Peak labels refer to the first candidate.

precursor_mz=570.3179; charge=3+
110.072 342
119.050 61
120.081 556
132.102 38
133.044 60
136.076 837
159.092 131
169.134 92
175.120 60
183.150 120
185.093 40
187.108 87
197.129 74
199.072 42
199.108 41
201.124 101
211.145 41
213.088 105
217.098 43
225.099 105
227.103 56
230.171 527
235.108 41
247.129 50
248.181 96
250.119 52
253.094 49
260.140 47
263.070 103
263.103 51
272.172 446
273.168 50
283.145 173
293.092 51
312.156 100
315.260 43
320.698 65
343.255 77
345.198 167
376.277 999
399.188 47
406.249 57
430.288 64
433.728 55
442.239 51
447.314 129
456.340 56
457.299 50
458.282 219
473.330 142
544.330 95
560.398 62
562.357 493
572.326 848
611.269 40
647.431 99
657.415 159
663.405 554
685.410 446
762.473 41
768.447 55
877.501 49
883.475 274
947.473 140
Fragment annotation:
immonium W	159.092
int(VT)	201.124
whole tag	230.171
int(M(ox)N(deam))	263.070
y2-NH3++	273.168
b1	345.198
y1	376.277
a2	430.288
b2	458.282
a3	544.330
y2	562.357
b3	572.326
a4	657.415
y3	663.405
b4	685.410
y4	762.473
b5-CH4SO	768.447
y5	877.501
b6-CH4SO	883.475
b6	947.473
Best candidate: (tmt)-DLNLM(ox)N(deam)VTWK(tmt)
Probability: 0.99
Molecular formula: C71[13C]8H127N15[15N]2O22S
Precursor error: +2.8 ppm
Species: Mus musculus

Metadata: Sample source (organism): Mus musculus. Recorded for this sample: strain: C57BL/6J; material: pancreatic islets.